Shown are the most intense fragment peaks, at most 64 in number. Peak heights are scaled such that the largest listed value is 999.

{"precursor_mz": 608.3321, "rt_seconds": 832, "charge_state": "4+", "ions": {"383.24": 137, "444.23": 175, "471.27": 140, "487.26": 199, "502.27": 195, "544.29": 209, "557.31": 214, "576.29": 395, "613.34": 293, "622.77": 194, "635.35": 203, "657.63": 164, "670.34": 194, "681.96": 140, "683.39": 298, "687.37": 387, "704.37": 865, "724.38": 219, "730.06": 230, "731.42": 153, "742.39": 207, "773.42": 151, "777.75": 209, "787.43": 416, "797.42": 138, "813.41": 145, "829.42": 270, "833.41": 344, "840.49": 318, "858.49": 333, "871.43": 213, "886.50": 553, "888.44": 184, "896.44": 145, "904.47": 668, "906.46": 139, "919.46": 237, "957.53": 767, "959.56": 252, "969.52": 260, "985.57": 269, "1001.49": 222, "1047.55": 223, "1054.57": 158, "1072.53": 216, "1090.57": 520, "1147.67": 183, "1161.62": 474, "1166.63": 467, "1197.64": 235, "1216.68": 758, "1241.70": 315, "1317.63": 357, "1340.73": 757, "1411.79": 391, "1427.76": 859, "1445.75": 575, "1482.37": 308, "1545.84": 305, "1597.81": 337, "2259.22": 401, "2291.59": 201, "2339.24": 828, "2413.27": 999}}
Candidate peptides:
1. VGSKTKEGVVQGVASVAEKTKEQA | 0.99
Precursor error: -5.5 ppm
Explained intensity: 43%
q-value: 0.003
Measured neutral mass: 2429.299 Da
Order not shown by the fragments: G2-G8, G12-V13, T20-A24
What each peak is:
mz,ion
444.23,y8-NH3++
502.27,y9++
557.31,b11++
576.29,y5
635.35,b13++
687.37,y6-NH3
704.37,y6
777.75,y23+++
787.43,b8
813.41,y16-H2O++
833.41,y7
858.49,a9
886.50,b9
904.47,y8
906.46,y18-H2O++
969.52,b20-H2O++
985.57,b10
1072.53,y10-H2O
1090.57,y10
1161.62,y11
1340.73,b14
1427.76,b15
1445.75,y14

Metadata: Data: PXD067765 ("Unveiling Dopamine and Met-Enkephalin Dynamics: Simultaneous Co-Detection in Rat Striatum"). Biological source: Rattus norvegicus. Recorded for this sample: material: striatal slice releasate; extract: C18 microbead capture. The peptides under study were measured in the absence of a protease digestion step. The instrument in this experiment was timsTOF Pro 2.